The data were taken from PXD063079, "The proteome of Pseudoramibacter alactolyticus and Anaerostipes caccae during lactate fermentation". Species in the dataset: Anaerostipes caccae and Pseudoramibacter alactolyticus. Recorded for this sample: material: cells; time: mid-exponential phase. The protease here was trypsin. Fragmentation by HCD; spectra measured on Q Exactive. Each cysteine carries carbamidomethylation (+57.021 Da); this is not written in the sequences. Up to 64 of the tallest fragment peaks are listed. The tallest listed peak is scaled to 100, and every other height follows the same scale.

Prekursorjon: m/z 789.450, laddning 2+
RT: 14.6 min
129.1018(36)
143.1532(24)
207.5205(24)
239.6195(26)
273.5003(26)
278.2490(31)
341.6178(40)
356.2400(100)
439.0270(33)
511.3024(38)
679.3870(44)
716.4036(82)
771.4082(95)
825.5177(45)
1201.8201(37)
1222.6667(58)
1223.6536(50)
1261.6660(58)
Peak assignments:
y_5	511.30
y_11	1222.67
b_3 +AKR	356.24
b_6 +PPE	679.39
b_11	1261.67
b_13++ +GI	716.40
y_1-H2O	129.10
Best match: AKRPPEPYKGHGIK
Probability correct: 0.90
Also possible: none found
Modifications: none | Elemental formula: C72H116N22O18 | Matched intensity: 49% | Bond coverage: 5 of 13 | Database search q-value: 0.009 | From protein: Large ribosomal subunit protein uL6 (rplF, E6MHL1) | Location: 150-163 | Measured neutral mass: 1576.885 Da | Order not fixed by the main ion series: A1-R3, P4-E6, P7-K9, G10-H11, G12-I13